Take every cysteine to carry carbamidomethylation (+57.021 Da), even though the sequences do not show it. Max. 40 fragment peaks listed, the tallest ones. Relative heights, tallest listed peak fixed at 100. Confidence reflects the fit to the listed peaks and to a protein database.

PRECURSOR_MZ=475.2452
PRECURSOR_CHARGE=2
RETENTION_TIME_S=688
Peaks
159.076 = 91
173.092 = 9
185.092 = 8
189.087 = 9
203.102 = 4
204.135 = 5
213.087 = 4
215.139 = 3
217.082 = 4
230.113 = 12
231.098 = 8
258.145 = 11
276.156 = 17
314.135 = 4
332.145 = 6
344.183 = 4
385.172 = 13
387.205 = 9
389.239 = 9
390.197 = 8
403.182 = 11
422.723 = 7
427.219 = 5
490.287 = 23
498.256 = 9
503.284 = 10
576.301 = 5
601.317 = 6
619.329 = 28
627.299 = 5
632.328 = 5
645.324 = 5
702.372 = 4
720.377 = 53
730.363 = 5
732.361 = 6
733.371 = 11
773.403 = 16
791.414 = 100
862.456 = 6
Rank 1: SAATETIEK [very strong, 99%]
PTMs: none
Mass error: -0.6 ppm
Bond coverage: 7 of 8
Precursor neutral mass: 948.476 Da
Order taken from the database: E8-K9
Fragment assignments:
276.156 y(2) +EK
389.239 y(3) +I
490.287 y(4) +T
619.329 y(5) +E
720.377 y(6) +T
791.414 y(7) +A
862.456 y(8) +A
159.076 b(2) +SA
230.113 b(3) +A
258.145 y(2)-18
601.317 y(5)-18
702.372 y(6)-18
773.403 y(7)-18
387.205 y(7)-18^2
422.723 y(8)-18^2
173.092 int(AT)
203.102 int(TE-28)
213.087 int(TE-18)
215.139 int(TI)
231.098 int(TE)
314.135 int(TET-18)
332.145 int(TET)
344.183 int(ETI)
403.182 int(ATET)

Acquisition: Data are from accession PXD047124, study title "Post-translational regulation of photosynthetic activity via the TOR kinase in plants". This one is from Nicotiana benthamiana. Recorded for this sample: material: leaf; treatment: biotin labelling; time: 2 h; extract: streptavidin enrichment of biotinylated proteins. The protein sample was treated with trypsin for digestion. Instrument: Q Exactive (fragmentation by HCD).